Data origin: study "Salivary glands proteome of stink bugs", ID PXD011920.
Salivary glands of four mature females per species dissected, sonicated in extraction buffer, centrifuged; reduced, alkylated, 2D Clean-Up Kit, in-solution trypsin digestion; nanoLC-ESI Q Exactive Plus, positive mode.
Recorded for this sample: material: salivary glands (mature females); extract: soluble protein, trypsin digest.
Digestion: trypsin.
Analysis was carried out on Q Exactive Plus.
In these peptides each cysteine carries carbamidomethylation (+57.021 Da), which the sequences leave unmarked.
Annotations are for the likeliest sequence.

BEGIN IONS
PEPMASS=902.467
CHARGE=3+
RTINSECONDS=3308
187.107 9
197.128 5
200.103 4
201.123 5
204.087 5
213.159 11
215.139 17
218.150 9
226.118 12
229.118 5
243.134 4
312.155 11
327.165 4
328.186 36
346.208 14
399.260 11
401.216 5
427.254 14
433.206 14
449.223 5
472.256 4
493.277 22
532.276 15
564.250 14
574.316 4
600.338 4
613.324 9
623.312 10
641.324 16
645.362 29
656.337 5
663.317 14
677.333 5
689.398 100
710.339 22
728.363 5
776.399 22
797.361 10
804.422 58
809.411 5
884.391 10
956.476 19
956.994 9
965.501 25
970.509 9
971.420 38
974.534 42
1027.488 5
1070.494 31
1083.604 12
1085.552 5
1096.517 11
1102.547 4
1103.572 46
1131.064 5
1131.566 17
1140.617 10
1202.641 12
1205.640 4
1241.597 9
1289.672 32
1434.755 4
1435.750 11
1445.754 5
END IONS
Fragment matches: 218.150 = y_2, 346.208 = y_3, 493.277 = y_4, 689.398 = y_6, 804.422 = y_7, 974.534 = y_9, 1103.572 = y_10, 1202.641 = y_11, 1289.672 = y_12, 1445.754 = y_14, 965.501 = y_19^2, 213.159 = b_2, 328.186 = b_3, 427.254 = b_4, 574.316 = b_5, 645.362 = b_6, 776.399 = b_7, 1102.547 = b_10, 201.123 = y_2-NH3, 956.994 = y_19-NH3^2, 1131.064 = y_22-H2O^2, 1131.566 = y_22-NH3^2, 399.260 = a_4, 187.107 = int VS, 197.128 = int PV, 200.103 = int QA, 226.118 = int PQ, 229.118 = int ID, 312.155 = int VDP, 327.165 = int PQT, 433.206 = int DVFA, 449.223 = int VFAM, 472.256 = int PVFQ
Candidates, best first: {"VIDVFAMPQTGTGVSVEAVDPVFQAK": "almost certain"}
Modified residues: none
Share of listed intensity explained: 64%
Bond coverage: 17 of 25
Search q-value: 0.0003